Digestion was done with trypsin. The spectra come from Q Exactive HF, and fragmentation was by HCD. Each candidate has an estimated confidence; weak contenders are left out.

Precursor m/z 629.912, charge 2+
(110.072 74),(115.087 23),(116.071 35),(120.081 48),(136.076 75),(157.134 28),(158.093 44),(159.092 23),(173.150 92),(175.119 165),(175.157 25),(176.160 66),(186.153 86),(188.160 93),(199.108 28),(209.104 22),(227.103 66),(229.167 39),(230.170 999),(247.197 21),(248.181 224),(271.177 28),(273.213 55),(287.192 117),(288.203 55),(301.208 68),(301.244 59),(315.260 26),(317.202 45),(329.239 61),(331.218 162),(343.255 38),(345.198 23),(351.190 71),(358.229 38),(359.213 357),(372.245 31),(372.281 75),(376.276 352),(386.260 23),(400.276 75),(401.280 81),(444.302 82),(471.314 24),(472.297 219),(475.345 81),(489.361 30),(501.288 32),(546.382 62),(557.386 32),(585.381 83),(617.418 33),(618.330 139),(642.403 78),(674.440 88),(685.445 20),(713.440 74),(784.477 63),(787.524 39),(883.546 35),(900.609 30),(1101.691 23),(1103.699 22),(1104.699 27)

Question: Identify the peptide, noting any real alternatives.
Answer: (tmt)-ELLGAAVK(tmt)
Match confidence: 0.99

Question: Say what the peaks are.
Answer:
- 230.170: intact tag
- 331.218: a1
- 359.213: b1
- 376.276: y1
- 444.302: a2
- 472.297: b2
- 475.345: y2
- 546.382: y3
- 557.386: a3
- 585.381: b3
- 617.418: y4
- 642.403: b4
- 674.440: y5
- 685.445: a5
- 713.440: b5
- 784.477: b6
- 787.524: y6
- 883.546: b7
- 900.609: y7

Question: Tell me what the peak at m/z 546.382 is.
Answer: The annotation at m/z 546.382 is y3, which stands for the last 3 residues (AVK), charge 1+.

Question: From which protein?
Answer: leucine--tRNA ligase (EHUX00137_LOCUS42595, A0A7S3X1V1), residues 476 to 483; the same sequence is also encoded elsewhere (other genes: 5).

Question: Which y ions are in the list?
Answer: y1, y2, y3, y4, y5, y6 and y7.

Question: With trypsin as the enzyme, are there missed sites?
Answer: The peptide contains none.